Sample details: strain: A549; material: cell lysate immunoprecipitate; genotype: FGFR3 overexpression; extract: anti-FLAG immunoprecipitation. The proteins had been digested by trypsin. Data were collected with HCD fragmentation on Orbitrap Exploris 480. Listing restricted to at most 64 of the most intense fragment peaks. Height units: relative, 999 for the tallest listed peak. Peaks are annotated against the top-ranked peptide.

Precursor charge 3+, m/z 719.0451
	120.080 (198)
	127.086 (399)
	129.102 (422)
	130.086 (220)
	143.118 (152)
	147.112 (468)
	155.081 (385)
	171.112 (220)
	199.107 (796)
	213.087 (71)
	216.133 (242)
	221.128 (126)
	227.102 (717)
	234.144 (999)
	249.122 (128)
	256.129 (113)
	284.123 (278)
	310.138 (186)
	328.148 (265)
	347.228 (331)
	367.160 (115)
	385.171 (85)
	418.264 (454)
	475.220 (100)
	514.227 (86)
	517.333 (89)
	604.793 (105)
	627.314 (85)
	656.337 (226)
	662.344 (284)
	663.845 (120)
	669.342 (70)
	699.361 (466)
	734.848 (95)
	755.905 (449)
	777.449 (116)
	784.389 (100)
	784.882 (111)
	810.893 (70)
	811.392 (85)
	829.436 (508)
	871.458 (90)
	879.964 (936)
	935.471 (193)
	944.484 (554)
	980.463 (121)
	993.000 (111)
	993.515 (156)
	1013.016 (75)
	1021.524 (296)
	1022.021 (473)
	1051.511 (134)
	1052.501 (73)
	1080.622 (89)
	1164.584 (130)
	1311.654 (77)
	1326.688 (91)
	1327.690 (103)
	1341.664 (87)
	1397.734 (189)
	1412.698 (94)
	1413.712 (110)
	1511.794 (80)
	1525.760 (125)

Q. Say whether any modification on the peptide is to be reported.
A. No, there is none to report.

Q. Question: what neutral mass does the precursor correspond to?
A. First m/z − 1.00728, then × 3: 2154.113 Da.

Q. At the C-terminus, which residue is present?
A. Lysine, symbol K.

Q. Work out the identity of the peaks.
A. 120.080 -> imm F, 127.086 -> GP-CO internal, 129.102 -> y1-H2O, 130.086 -> y1-NH3, 143.118 -> a2, 147.112 -> y1, 155.081 -> GP internal, 171.112 -> b2, 199.107 -> PE-CO internal, 216.133 -> y2-H2O, 221.128 -> TF-CO internal, 227.102 -> PE internal, 234.144 -> y2, 249.122 -> TF internal, 284.123 -> GPE internal, 310.138 -> PET-H2O internal, 328.148 -> PET internal, 347.228 -> y3, 385.171 -> GPET internal, 418.264 -> y4, 475.220 -> PETF internal, 517.333 -> y5, 627.314 -> b6-H2O, 662.344 -> y17^3, 663.845 -> y11^2, 699.361 -> y12^2, 755.905 -> y13^2, 777.449 -> y7, 810.893 -> b14-H2O^2, 811.392 -> b14-NH3^2, 829.436 -> b8, 871.458 -> y15-NH3^2, 879.964 -> y15^2, 935.471 -> y16-H2O^2, 944.484 -> y16^2, 1013.016 -> y18-NH3^2, 1021.524 -> y18^2, 1022.021 -> y18^2 iso1, 1080.622 -> y9, 1326.688 -> y11, 1327.690 -> y11 iso1

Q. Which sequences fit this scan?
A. LGPETFLAMDRFPYVALSK
Chance of being right: 0.99